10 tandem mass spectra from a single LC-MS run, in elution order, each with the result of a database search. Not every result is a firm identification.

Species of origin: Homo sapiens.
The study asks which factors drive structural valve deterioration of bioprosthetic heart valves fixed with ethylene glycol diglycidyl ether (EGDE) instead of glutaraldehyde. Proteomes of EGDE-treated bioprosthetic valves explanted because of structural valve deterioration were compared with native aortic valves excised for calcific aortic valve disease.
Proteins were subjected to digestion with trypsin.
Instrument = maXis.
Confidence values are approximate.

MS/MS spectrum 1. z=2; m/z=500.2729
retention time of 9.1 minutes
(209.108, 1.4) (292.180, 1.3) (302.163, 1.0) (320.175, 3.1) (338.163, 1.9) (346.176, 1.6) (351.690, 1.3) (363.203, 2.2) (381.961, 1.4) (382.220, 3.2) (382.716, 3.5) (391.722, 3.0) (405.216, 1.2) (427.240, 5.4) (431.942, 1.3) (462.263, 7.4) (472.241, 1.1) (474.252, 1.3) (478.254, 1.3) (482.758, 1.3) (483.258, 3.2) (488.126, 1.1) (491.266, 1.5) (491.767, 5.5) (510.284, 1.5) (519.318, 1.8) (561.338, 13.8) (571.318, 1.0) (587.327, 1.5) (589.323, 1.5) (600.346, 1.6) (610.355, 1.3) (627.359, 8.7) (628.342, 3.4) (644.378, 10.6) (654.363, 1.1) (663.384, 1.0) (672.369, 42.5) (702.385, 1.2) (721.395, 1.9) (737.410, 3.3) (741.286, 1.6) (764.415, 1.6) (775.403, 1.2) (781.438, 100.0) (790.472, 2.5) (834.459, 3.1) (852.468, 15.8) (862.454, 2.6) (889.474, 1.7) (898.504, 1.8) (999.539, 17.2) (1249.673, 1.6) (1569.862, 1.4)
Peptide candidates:
1) FAHT[Dehydrated]VVTSR: 90%
Matched peaks: 302.163 int. HT[Dehydrated]V-H2O, 320.175 int. HT[Dehydrated]V, 338.163 b3-H2O, 346.176 y3-NH3, 363.203 y3, 382.220 y7-H2O++, 382.716 y7-NH3++, 462.263 y4, 491.266 precursor-H2O++, 491.767 precursor-NH3++, 561.338 y5, 627.359 y6-NH3, 644.378 y6, 764.415 y7-NH3, 781.438 y7, 834.459 y8-H2O, 852.468 y8, 999.539 precursor

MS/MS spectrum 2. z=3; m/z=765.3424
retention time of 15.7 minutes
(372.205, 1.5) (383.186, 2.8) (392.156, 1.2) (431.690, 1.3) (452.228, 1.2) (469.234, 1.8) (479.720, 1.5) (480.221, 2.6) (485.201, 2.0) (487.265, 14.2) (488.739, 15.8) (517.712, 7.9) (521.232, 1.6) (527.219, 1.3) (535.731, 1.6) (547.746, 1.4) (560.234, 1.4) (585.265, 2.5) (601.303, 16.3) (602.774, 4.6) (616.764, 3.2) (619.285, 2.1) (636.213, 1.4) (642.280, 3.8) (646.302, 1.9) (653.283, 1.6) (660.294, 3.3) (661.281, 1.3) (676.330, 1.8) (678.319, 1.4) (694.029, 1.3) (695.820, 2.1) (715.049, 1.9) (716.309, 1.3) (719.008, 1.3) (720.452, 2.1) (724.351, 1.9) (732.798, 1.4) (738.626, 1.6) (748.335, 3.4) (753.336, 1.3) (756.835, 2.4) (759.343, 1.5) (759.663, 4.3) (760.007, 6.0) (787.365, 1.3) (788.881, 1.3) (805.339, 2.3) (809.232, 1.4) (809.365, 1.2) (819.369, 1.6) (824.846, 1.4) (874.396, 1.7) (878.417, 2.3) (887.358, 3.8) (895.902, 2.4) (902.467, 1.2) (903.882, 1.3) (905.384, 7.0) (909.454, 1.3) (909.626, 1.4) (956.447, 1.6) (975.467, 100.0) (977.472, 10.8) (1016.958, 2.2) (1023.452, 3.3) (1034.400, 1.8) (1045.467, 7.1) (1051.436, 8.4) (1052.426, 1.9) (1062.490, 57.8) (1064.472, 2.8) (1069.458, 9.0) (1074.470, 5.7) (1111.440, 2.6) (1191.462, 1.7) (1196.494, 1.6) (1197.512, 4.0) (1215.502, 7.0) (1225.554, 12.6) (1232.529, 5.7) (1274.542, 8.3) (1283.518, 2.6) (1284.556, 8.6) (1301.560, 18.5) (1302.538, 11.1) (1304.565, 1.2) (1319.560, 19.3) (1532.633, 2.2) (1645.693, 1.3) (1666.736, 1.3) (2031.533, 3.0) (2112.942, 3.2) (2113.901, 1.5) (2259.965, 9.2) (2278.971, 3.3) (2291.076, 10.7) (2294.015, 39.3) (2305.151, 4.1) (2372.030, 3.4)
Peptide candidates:
1) FNKNN[Deamidated]EGTYYSPNYNPQSR: 50%
2) FNKN[Deamidated]NEGTYYSPNYNPQSR: 40%
3) FN[Deamidated]KNNEGTYYSPNYNPQSR: 5%
These differ only in where the modification sits.
Matched peaks (best match): 372.205 b3-H2O, 392.156 int. NYN, 479.720 y8-NH3++, 485.201 int. GTYY, 487.265 y4, 601.303 y5, 616.764 b10++, 619.285 b5, 748.335 b6, 756.835 b13-H2O++, 759.343 precursor-H2O+++, 759.663 precursor-NH3+++, 805.339 b7, 878.417 y7, 887.358 y15-NH3++, 895.902 y15++, 975.467 y8, 1016.958 y17++, 1045.467 y9-NH3, 1051.436 b9-H2O, 1052.426 b9-NH3, 1062.490 y9, 1069.458 b9, 1215.502 b10-NH3, 1225.554 y10, 1232.529 b10, 1301.560 b11-H2O, 1302.538 b11-NH3, 1319.560 b11, 2294.015 precursor

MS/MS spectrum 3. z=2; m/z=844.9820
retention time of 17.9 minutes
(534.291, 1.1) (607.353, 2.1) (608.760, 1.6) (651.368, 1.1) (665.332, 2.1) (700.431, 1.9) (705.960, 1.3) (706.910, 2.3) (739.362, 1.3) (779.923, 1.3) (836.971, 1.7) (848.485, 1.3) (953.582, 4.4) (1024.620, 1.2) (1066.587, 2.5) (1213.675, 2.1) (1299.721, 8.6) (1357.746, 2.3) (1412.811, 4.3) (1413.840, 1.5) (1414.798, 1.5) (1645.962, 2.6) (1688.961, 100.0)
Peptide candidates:
1) IYISGMAPRPSLAK[Carbamidomethyl]K: 65%
2) IYISGMAPRPSLAKK[Carbamidomethyl]: 5%
These differ only in where the modification sits.
Matched peaks (best match): 534.291 b5, 665.332 b6, 700.431 y6, 706.910 y13++, 779.923 y14-NH3++, 953.582 y8, 1024.620 y9, 1299.721 y12, 1357.746 b13, 1412.811 y13

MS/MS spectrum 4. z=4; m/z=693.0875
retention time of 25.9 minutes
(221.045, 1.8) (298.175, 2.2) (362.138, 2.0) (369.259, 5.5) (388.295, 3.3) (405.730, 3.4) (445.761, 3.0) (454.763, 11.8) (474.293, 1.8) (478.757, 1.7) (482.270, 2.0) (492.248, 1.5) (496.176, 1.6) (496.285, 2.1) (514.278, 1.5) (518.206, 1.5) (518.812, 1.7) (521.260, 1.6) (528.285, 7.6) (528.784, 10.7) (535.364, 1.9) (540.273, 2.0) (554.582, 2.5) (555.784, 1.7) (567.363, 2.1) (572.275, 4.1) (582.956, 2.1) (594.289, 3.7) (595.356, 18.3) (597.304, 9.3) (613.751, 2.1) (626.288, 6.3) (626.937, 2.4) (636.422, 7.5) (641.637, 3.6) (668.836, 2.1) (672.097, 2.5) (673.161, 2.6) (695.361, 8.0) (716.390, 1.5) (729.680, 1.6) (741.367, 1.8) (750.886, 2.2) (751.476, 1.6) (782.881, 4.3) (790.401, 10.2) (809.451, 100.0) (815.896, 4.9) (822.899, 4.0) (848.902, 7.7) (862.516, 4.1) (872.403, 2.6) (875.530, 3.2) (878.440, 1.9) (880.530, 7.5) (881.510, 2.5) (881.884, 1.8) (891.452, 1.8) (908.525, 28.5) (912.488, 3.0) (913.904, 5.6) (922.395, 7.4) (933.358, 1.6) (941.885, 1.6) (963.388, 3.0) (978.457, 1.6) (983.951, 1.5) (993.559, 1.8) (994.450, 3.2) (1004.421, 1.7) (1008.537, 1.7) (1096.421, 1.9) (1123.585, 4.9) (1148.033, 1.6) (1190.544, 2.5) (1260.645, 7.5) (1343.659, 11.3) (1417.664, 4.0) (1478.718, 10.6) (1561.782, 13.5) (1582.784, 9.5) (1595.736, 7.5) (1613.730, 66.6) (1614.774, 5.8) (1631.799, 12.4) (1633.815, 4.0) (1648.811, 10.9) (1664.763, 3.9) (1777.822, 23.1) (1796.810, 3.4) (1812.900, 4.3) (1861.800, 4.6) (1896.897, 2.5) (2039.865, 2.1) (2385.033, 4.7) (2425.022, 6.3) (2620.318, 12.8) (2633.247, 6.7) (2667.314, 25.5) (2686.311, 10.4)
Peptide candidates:
1) LVRPEVDVMC[Trioxidation]TAFHDNEETFLKK: 90%
Matched peaks: 369.259 b3, 388.295 y3, 445.761 b8-H2O++, 454.763 b8++, 482.270 int. VRPE, 496.176 int. HDNE, 535.364 y4, 567.363 a5, 595.356 b5, 790.401 y13++, 809.451 b7, 872.403 b15-H2O++, 880.530 a8, 908.525 b8, 922.395 y15-H2O++, 1008.537 y8, 1123.585 y9, 1190.544 b10, 1260.645 y10, 1478.718 y12, 1561.782 y13-H2O, 1861.800 y15

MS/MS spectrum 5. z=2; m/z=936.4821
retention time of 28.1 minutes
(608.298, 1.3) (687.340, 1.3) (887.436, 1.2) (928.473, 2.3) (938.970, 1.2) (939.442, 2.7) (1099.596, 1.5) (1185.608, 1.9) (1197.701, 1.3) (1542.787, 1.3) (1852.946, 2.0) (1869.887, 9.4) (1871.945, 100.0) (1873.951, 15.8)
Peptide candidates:
1) KYAASSYLSLTPEQWK: 60%
Matched peaks: 608.298 b6, 687.340 y5, 1185.608 b11, 1871.945 precursor

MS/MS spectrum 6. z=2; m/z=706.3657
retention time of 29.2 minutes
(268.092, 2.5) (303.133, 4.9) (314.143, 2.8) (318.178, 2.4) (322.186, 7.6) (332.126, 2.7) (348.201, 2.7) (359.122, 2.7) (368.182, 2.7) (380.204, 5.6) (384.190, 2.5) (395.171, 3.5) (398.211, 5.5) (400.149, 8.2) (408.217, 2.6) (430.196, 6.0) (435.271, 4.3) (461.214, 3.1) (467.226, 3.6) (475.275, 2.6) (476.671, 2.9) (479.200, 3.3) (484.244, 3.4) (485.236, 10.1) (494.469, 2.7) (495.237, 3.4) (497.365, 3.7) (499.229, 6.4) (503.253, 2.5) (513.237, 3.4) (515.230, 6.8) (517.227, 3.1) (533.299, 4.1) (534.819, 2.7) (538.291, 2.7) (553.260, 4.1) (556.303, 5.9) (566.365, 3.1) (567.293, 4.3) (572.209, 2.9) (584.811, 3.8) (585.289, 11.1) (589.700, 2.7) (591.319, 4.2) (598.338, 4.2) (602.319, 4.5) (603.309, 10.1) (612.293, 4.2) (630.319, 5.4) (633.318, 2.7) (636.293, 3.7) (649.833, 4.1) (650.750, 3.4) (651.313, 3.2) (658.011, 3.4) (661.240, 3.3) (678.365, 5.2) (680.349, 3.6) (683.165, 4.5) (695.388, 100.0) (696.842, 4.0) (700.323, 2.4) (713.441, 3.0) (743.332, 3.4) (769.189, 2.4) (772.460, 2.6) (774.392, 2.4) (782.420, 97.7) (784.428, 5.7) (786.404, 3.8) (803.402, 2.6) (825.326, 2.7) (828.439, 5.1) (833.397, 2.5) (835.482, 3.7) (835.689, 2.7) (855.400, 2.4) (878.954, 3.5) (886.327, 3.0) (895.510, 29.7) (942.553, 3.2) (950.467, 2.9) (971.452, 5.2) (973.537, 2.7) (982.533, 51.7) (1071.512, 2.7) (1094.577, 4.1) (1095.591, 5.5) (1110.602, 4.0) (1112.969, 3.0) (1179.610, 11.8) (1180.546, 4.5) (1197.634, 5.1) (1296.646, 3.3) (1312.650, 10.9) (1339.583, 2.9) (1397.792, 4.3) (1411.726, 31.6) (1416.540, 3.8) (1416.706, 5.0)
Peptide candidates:
1) VN[Deamidated]SQSLSPYLFR: 99%
Matched peaks: 303.133 int. SQS, 322.186 y2, 430.196 b4, 435.271 y3, 517.227 b5, 598.338 y4, 602.319 a6, 612.293 b6-H2O, 630.319 b6, 678.365 y5-NH3, 695.388 y5, 700.323 b7-NH3, 782.420 y6, 895.510 y7, 982.533 y8, 1110.602 y9, 1179.610 y10-H2O, 1197.634 y10, 1312.650 y11, 1411.726 precursor

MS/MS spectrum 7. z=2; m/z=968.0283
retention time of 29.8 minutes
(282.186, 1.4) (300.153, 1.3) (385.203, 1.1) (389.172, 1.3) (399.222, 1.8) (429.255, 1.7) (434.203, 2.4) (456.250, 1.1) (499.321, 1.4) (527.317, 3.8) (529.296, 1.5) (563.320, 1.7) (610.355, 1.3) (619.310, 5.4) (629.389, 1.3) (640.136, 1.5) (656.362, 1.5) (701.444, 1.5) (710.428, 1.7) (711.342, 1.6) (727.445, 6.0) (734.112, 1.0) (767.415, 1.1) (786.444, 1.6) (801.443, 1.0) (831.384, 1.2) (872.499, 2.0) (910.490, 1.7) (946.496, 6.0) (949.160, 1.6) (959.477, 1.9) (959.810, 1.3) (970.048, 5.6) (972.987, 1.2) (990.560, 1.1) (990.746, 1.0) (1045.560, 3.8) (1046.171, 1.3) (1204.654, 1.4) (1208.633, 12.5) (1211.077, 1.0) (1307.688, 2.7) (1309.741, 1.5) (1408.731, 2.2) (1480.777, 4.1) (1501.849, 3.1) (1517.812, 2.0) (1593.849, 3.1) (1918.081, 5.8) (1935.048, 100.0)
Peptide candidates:
1) VKDLATVYVDVLK[Carbamidomethyl]DSGR: 35%
Matched peaks: 300.153 int. DLA, 434.203 y4, 499.321 a5, 527.317 b5, 610.355 b6-H2O, 619.310 y5, 727.445 b7, 872.499 b8-H2O, 946.496 y8, 1045.560 y9, 1208.633 y10, 1307.688 y11, 1408.731 y12, 1501.849 b13, 1935.048 precursor

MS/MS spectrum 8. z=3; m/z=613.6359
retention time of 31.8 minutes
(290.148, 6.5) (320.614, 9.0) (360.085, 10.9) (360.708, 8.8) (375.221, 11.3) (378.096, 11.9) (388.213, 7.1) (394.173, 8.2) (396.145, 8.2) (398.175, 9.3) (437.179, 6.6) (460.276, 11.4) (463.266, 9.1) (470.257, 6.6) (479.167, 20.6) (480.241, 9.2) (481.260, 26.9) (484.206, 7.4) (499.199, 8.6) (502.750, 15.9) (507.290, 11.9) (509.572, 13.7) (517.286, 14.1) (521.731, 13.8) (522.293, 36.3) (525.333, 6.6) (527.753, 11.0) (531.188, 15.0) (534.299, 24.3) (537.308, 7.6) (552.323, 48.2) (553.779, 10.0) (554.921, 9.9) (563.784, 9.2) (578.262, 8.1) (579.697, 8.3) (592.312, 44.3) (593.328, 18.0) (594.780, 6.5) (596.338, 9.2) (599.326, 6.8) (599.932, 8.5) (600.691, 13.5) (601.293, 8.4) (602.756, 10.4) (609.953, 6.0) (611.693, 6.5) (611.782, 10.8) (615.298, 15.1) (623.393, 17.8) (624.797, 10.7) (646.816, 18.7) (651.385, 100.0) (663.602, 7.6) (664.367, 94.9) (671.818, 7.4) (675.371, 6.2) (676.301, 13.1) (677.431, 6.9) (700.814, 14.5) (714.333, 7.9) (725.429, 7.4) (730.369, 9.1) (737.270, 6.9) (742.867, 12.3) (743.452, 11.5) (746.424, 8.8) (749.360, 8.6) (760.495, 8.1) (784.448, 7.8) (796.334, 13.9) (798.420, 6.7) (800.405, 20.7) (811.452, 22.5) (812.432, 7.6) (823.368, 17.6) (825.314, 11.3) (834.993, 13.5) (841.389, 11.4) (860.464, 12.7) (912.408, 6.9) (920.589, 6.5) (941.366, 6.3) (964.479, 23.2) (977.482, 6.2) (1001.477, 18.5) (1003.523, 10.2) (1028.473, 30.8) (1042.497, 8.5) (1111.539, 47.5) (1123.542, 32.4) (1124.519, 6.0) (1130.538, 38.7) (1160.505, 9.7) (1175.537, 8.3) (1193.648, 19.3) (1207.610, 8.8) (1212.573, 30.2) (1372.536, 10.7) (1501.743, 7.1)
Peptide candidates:
1) [Glu->pyro-Glu]-EQLKAVM[Oxidation]DDFAAFVEK: 75%
Matched peaks: 290.148 int. FAA, 375.221 y3, 378.096 int. M[Oxidation]DD, 463.266 b4-H2O, 522.293 y4, 534.299 b5-H2O, 552.323 b5, 593.328 y5, 651.385 b6, 664.367 y6, 798.420 b7, 800.405 y14++, 964.479 b9-CH4SO, 1028.473 b9, 1111.539 b10-CH4SO, 1175.537 b10

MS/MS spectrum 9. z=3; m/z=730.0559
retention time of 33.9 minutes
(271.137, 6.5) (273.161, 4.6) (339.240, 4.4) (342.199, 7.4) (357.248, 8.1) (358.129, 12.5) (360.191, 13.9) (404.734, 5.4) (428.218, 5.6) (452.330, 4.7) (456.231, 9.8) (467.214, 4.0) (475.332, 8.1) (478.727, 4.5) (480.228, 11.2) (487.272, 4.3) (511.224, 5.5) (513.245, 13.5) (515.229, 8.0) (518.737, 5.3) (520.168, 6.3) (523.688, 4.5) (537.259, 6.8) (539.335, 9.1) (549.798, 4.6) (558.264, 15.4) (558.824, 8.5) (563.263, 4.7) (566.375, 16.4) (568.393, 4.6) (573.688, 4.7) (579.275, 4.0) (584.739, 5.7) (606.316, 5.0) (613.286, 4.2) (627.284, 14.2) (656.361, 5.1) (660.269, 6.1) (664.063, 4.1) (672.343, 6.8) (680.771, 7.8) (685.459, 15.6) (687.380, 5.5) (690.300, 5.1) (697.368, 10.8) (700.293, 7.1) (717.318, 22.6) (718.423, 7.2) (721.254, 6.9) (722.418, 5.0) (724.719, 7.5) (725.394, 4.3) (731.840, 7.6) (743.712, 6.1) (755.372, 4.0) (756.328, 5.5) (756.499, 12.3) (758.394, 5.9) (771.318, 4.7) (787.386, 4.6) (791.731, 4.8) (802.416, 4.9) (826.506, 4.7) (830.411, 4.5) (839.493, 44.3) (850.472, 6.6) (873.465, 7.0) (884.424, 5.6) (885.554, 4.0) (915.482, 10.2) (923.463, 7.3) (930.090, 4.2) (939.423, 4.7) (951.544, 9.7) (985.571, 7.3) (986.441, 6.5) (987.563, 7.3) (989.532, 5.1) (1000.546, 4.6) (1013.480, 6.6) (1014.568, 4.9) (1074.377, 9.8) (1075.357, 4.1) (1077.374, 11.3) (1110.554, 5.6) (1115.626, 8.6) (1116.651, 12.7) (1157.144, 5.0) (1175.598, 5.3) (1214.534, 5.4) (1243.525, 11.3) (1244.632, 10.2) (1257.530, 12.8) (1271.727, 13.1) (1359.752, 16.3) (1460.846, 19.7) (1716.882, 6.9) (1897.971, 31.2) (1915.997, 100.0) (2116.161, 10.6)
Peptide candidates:
1) [Delta:H(2)C(2)]-VFSNGADLSGVTEEAPLKLSK: 80%
Matched peaks: 273.161 b2, 339.240 int. PLK, 360.191 b3, 456.231 b4-H2O, 475.332 y4, 513.245 b5-H2O, 549.798 y10-NH3++, 685.459 y6, 700.293 b7-NH3, 717.318 b7, 756.499 y7, 830.411 b8, 885.554 y8, 1014.568 y9, 1115.626 y10, 1271.727 y12, 1897.971 y19-H2O, 1915.997 y19

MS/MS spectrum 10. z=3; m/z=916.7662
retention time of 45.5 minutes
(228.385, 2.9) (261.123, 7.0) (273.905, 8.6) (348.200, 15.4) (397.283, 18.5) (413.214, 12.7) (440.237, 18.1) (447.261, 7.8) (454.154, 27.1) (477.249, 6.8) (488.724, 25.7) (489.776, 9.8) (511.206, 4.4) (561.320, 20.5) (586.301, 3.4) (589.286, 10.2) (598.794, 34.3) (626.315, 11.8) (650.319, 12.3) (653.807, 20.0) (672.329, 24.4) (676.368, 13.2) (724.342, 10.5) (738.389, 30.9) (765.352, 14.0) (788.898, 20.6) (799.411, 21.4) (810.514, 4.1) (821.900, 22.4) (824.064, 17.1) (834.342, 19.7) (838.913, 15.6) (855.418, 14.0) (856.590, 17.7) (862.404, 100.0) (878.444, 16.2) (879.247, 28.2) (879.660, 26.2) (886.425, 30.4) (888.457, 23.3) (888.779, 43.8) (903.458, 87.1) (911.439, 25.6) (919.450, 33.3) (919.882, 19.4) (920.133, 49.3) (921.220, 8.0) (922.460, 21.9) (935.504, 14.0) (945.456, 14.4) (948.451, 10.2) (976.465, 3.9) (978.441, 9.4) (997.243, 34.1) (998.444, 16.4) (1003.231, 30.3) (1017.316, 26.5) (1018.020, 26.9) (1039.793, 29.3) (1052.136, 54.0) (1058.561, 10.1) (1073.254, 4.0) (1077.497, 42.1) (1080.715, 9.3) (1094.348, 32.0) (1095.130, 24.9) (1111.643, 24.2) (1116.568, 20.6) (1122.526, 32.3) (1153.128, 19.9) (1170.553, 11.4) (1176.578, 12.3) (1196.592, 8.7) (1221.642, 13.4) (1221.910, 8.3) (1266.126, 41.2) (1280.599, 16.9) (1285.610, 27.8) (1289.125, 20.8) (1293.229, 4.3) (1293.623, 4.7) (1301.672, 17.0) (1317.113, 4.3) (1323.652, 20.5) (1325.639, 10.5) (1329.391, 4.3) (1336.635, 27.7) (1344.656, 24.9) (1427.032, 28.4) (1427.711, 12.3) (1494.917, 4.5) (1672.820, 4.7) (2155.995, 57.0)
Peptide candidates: unidentified